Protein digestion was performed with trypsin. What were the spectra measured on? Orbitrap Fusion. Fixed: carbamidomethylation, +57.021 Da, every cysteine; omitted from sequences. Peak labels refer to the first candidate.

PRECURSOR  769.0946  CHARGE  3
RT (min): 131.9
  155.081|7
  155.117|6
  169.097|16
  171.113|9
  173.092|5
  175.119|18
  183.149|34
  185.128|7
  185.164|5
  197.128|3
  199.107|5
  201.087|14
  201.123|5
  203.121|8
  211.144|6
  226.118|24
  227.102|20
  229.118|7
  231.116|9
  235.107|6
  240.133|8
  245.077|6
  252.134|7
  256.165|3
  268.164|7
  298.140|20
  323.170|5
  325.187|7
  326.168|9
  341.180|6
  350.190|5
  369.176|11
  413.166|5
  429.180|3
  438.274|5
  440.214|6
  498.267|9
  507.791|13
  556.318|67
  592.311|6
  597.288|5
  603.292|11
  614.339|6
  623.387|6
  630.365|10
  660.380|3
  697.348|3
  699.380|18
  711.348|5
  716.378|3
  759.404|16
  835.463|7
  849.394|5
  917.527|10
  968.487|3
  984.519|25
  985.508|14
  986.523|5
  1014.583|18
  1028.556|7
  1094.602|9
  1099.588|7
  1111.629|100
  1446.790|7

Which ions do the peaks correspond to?
y1 175.119
y5 660.380
y8 917.527
y9 1014.583
y9²⁺ 507.791
y10 1111.629
y10²⁺ 556.318
b2 185.128
b3 256.165
b6 630.365
b7 759.404
b9 984.519
y10-NH3 1094.602
internal PG 155.081
internal PI-CO 183.149
internal EP-CO 199.107
internal SL 201.123
internal PI 211.144
internal PQ 226.118
internal EP 227.102
internal VE 229.118
internal PPG 252.134
internal PQP 323.170

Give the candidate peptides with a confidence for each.
LAAFQVEPQPIPPGSLMQLIR - 0.99

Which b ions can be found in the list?
b2, b3, b6, b7 and b9.

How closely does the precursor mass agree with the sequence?
The error is -1.9 ppm, given a calculated m/z of 769.0961.

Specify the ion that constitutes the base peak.
The annotation at m/z 1111.629 is y10, which stands for the last 10 residues (PPGSLMQLIR), charge 1+.